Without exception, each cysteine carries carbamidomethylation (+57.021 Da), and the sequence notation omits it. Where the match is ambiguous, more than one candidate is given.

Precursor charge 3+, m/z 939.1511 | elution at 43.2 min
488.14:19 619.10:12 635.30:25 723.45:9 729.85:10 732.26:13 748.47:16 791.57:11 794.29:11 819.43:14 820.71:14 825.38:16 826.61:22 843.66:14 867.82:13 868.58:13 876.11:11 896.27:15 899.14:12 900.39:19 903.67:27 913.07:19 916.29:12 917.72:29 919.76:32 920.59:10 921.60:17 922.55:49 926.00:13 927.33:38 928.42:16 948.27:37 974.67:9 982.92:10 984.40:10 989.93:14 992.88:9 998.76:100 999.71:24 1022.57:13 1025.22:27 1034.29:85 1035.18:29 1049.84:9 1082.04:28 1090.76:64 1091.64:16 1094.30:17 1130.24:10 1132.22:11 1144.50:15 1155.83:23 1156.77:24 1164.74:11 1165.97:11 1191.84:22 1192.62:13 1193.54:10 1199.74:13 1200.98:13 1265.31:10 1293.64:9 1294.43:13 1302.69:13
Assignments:
723.45: y7
1049.84: y11
1164.74: y12
876.11: y17++
919.76: y18++
948.27: y19++
998.76: y20++
1034.29: y21++
1090.76: y22++
1191.84: y24++
1265.31: y25++
1293.64: y26++
921.60: b9
826.61: y16++ or b16++
Proposed sequence: QTGFAMLATGSVQEVMDLGGVAHLAAIK (0.90)
Modifications: none; Precursor mass error: -3.3 ppm; Cleavages seen: 12 of 27; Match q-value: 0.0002; Source protein: Pyruvate:ferredoxin oxidoreductase (nifJ, A0AAC9W427); Location: 135-162; Measured neutral mass: 2814.431 Da; Residues the ladder does not order: Q1-T2, A5-M6, V12-M16, L18-V21, A22-K28

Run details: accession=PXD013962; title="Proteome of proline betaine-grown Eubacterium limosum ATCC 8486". Taxon: Eubacterium limosum. Conditions of this sample: strain: ATCC 8486; material: cells; medium: defined medium with 50 mM proline betaine; treatment: growth substrate proline betaine. The digesting enzyme was trypsin. Instrument = Orbitrap Fusion. Low-resolution MS/MS; allow 0.5 m/z on fragment masses.